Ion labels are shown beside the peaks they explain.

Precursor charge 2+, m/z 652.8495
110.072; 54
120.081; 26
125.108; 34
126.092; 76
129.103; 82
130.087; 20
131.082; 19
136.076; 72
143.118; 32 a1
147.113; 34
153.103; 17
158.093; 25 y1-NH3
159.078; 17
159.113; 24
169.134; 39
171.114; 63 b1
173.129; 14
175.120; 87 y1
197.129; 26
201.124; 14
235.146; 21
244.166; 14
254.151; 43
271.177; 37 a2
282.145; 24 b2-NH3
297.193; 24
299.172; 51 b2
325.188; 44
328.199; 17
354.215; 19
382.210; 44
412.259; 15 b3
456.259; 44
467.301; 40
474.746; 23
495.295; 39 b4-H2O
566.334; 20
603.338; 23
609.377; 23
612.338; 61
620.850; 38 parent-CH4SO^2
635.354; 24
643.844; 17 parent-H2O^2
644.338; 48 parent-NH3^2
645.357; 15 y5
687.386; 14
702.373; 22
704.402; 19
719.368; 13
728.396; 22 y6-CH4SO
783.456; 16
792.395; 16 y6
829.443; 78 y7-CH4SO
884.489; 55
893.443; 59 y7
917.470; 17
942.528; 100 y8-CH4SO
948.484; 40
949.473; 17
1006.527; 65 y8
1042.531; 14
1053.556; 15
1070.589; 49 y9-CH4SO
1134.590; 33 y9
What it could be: {"(ac)-KQITM(ox)EELVR": "85%", "anything else": "15%"}
Molecular formula: C55H97N15O19S | Monoisotopic mass: 1303.6806 Da | Share of listed intensity explained: 41% | Protein: Plectin (PLEC, Q15149) | Location: 4027-4036 | Taxon: Homo sapiens | Stretches of unproven order: E6-V9

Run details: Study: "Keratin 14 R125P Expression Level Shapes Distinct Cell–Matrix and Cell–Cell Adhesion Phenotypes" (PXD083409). The sample was taken from Homo sapiens. The sample: material: integrin adhesion complexes from keratinocytes; time: 72 h culture; extract: DTBP-crosslinked integrin adhesion complex isolation, in-gel trypsin digestion. Peptides were generated by digestion with trypsin. Recorded on Q Exactive HF.